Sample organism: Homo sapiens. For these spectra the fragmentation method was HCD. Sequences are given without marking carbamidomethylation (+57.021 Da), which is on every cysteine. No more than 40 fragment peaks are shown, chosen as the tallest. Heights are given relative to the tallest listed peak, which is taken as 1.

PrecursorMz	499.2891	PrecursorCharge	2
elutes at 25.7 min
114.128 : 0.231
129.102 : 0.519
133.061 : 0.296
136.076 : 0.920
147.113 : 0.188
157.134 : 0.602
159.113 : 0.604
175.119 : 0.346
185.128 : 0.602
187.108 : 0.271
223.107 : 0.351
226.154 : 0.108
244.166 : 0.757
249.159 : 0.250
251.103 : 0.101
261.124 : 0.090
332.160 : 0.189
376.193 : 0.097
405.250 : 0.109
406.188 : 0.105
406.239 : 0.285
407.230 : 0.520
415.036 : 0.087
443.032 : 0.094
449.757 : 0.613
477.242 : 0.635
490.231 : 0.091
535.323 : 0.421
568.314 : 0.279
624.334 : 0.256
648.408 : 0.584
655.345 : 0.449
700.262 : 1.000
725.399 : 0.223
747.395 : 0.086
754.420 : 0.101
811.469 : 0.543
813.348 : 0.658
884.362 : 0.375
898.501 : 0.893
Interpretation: VSYIKYPK, 0.99
Modifications: none; Molecular formula: C49H76N10O12; Share of listed intensity explained: 57%; Bonds covered: 7 of 7; Protein match: WD repeat-containing protein WRAP73 (WRAP73, Q9P2S5); Residues: 126-133; Taxon: Homo sapiens; Observed mass: 996.564 Da; Stretches of unproven order: none
Explained peaks: 129.102 [y1-H2O] | 136.076 [Y immonium] | 147.113 [y1] | 159.113 [a2] | 187.108 [b2] | 223.107 [internal SY-CO] | 226.154 [y2-H2O] | 244.166 [y2] | 251.103 [internal SY] | 261.124 [internal YP] | 332.160 [b3-H2O] | 405.250 [internal YIK] | 406.239 [y6^2] | 407.230 [y3] | 449.757 [y7^2] | 535.323 [y4] | 568.314 [internal YIKY] | 648.408 [y5] | 754.420 [b6] | 811.469 [y6] | 898.501 [y7]